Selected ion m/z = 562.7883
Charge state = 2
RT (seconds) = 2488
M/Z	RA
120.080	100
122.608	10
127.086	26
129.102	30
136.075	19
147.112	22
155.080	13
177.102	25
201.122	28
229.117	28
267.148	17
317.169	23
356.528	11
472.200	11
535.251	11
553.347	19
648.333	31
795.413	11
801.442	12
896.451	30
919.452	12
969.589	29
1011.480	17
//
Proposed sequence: LDTFLC[Carbamidomethyl]EVK
Posterior probability: 99%
Chemical formula: C50H81N11O16S | Calculated mass: 1123.5583 Da | Precursor mass error: +3.3 ppm | Matched intensity: 57% | Bond coverage: 6 of 8 | Source protein: Ras-associating domain-containing protein (lin-33, Q9TYQ5) | Position in protein: 181-189 | Species: Caenorhabditis elegans | Observed mass: 1123.562 Da | Residues the ladder does not order: C6-V8
Fragment ions: imm F 120.080 | y1-18 129.102 | y1 147.112 | a2 201.122 | b2 229.117 | y4 535.251 | y5 648.333 | y6 795.413 | y7 896.451 | y8 1011.480

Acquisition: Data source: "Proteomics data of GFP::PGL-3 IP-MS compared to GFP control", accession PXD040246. The biological material was derived from Caenorhabditis elegans. Recorded for this sample: material: embryos; treatment: heat stress (26 °C); extract: GFP-Trap immunoprecipitation. Proteins were cut into peptides with trypsin. The spectra come from Orbitrap Exploris 480, and fragmentation was by HCD.